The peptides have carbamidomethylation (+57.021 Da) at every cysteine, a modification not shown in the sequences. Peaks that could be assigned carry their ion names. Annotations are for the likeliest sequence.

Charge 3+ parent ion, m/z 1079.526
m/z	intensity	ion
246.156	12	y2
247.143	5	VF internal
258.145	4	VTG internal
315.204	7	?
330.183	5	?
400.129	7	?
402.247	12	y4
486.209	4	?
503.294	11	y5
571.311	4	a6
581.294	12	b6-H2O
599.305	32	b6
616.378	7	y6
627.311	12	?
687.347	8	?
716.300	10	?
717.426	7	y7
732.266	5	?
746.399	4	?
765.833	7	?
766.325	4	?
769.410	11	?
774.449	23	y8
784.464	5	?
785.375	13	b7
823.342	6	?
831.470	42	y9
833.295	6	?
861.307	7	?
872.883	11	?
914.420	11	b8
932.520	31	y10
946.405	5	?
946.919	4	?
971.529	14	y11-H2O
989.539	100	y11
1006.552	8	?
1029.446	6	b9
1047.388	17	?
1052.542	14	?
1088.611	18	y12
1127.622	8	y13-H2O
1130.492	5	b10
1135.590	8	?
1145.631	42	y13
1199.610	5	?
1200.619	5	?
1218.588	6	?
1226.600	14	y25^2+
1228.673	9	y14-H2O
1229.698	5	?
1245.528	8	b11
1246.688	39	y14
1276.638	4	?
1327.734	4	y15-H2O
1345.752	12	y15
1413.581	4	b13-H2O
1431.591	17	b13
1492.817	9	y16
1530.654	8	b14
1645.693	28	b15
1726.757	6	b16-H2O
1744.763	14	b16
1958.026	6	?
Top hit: TTGPEIWEDTDGEVDVFVTGVGTGGTLTGVAR
Estimated probability: 0.99
Mods: none; Calculated monoisotopic mass: 3235.5521 Da; Bond coverage: 23 of 31; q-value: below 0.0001; From protein: Cysteine synthase (cysK, A0A6L9JIC4); Residues: 156-187; Organism: Photorhabdus laumondii; Neutral mass: 3235.556 Da; Residues whose order the peaks leave open: T1-I6, G12-E13, G29-V30, A31-R32

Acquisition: The sample under study is from Photorhabdus laumondii. The protease here was trypsin. Instrument of acquisition: Q Exactive.